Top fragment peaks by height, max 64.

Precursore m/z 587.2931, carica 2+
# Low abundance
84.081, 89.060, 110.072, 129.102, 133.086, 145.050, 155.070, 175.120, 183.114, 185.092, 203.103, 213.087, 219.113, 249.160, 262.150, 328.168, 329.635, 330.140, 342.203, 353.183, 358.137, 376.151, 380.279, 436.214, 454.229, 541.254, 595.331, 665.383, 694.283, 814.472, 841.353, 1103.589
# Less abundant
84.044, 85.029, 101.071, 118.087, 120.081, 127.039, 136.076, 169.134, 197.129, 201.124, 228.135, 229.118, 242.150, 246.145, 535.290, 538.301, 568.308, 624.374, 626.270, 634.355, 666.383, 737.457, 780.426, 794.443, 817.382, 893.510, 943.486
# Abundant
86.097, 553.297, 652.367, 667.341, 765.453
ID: ETYLEYISR (confidence 0.99)
Elemental formula: C53H80N12O18 | Calculated mass: 1172.5714 Da | Intensity explained: 27% | Cleavages seen: 6 of 8 | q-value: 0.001 | Protein match: Membrane-associated guanylate kinase, WW and PDZ domain-containing protein 2 (MAGI2, Q86UL8) | Neutral mass: 1172.572 Da | Residues whose order the peaks leave open: E1-T2, Y6-I7
Peaks accounted for:
m/z 84.044: imm E-H2O
m/z 86.097: imm L/I
m/z 136.076: imm Y
m/z 175.120: y1
m/z 203.103: a2
m/z 213.087: b2-H2O
m/z 262.150: y2
m/z 376.151: b3-H2O
m/z 538.301: y4
m/z 667.341: y5
m/z 780.426: y6
m/z 943.486: y7

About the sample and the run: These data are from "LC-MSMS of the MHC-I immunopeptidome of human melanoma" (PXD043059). The sample material stems from Homo sapiens. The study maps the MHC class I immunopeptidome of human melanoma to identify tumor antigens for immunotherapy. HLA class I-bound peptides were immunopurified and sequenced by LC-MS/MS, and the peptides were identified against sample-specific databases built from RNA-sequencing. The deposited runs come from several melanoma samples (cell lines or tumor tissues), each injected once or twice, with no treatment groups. Recorded for this sample: extract: MHC class I immunoprecipitated peptides. The experiment did not involve protease digestion of the sample. MS used: orbitrap.